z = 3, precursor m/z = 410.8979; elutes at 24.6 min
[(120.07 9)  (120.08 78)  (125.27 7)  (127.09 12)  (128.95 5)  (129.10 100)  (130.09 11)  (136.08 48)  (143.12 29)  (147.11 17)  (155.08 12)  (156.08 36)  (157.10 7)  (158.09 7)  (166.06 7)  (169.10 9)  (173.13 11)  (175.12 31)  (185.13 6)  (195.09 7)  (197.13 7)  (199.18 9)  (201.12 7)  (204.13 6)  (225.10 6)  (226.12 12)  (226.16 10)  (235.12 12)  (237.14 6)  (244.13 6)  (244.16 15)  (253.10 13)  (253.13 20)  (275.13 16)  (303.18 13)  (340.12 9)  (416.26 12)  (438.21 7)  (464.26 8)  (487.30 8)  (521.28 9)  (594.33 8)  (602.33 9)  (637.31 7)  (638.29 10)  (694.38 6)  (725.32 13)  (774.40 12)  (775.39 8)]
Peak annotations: 175.12: y_1 +R, 303.18: y_2 +Q, 416.26: y_3 +L, 487.30: y_4 +A, 602.33: y_5 +D, 129.10: b_2(2+) +KK, 158.09: y_1-NH3, 226.12: internal-AAT-H2O, 244.13: internal-AAT
Likeliest peptide: KKEAATDALQR
Certainty: firm, 99%
Theoretical neutral mass: 1229.6728 Da
Precursor mass error: -0.8 ppm
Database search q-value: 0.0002
Measured neutral mass: 1229.672 Da
Order not fixed by the main ion series: E3-T6

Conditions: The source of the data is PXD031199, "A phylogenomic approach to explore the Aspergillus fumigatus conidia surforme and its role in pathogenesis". Sample conditions: material: conidial surface peptides (trypsin shaving); medium: potato dextrose agar. Proteolysis: trypsin. Instrument used: Q Exactive HF.